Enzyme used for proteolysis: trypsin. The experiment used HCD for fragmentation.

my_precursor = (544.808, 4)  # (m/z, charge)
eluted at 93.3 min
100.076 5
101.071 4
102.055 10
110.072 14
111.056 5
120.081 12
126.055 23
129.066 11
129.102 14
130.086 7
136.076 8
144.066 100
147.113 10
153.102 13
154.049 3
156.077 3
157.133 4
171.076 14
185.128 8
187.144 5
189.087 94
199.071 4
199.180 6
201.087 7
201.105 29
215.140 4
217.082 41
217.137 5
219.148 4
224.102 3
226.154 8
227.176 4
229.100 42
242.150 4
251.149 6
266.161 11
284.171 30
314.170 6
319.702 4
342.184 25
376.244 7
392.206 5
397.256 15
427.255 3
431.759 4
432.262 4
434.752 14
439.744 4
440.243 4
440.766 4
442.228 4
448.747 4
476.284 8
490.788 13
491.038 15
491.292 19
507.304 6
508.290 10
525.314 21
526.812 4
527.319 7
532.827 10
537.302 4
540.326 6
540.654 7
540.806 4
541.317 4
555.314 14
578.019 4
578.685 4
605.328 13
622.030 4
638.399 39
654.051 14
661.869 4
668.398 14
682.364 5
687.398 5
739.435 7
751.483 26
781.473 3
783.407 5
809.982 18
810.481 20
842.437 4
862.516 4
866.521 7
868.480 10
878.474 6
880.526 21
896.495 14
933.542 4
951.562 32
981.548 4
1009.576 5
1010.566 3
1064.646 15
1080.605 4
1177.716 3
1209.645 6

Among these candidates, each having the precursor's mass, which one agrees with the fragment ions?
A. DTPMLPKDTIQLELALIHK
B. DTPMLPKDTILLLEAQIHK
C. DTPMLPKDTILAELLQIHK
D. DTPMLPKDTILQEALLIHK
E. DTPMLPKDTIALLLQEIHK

Best fit: C

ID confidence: 0.99
Fragment annotation:
101.07,immonium Q
102.06,immonium E
110.07,immonium H
129.10,y1-H2O+
130.09,y1-NH3+
147.11,y1+
157.13,LA-CO internal
185.13,LA internal
187.14,TI-CO internal
189.09,a2+
199.07,b2-H2O+
199.18,IL-CO internal
201.09,AE internal
201.11,PM-CO internal
215.14,TI internal
217.08,b2+
226.15,PK internal
227.18,IL internal
229.10,PM internal
242.15,LQ internal
251.15,IH internal
266.16,y2-H2O+
284.17,y2+
314.17,LAE internal
319.70,y5++
342.18,PML internal
376.24,y6++
392.21,b7++
397.26,y3+
427.26,ILAE internal
431.76,y7-H2O++
432.26,y7-H2O++ M+1
440.77,y7++
442.23,PKDT internal
476.28,y8++
490.79,y17++++
491.04,y17++++ M+1
491.29,y17++++ M+2
507.30,y4-H2O+
508.29,y4-NH3+
525.31,y4+
532.83,y9++
540.33,y14+++
555.31,PKDTI internal
578.02,y15+++
638.40,y5+
654.05,y17+++
668.40,PKDTIL internal
751.48,y6+
783.41,b7+
809.98,y14++
810.48,y14++ M+1
862.52,y7-H2O+
866.52,y15++
880.53,y7+
951.56,y8+
1064.65,y9+